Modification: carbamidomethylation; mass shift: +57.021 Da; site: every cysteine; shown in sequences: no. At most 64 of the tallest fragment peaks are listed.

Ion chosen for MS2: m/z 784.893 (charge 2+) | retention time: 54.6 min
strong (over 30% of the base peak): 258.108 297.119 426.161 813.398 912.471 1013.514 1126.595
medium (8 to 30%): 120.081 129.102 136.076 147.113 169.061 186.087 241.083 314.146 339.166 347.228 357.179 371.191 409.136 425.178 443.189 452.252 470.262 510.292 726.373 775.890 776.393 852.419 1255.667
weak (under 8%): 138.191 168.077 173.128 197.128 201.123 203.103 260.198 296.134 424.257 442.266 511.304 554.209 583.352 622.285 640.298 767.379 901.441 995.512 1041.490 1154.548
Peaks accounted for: y1 +K 147.113 | y2 +I 260.198 | y3 +S 347.228 | y4 +Y 510.292 | y6 +TD 726.373 | y7 +S 813.398 | y8 +V 912.471 | y9 +T 1013.514 | y10 +I 1126.595 | b2 +QG 186.087 | b3 +Q 314.146 | b4 +E 443.189 | y1-H2O 129.102 | y9-H2O 995.512 | b2-H2O 168.077 | b2-NH3 169.061 | b3-H2O 296.134 | b3-NH3 297.119 | b4-H2O 425.178 | b4-NH3 426.161 | b6-NH3 640.298 | b10-H2O 1041.490 | parent-H2O^2 775.890 | internal TV-CO 173.128 | internal TV 201.123 | internal QE 258.108 | internal QEI 371.191 | immonium Y 136.076
Rank 1: QGQEITVSTDYSIK
Match confidence: 99%
Other contenders: -
Chemical formula: C67H109N17O26 | Monoisotopic mass: 1567.7730 Da | Bond coverage: 11 of 13 | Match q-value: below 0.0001 | Neutral mass: 1567.771 Da

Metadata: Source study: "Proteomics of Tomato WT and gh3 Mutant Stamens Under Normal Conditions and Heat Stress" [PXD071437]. Material from Solanum lycopersicum was analysed. Recorded for this sample: strain: Micro-Tom; material: stamens from 10 mm floral buds. The protease here was trypsin. Measurements were performed with Q Exactive as the instrument.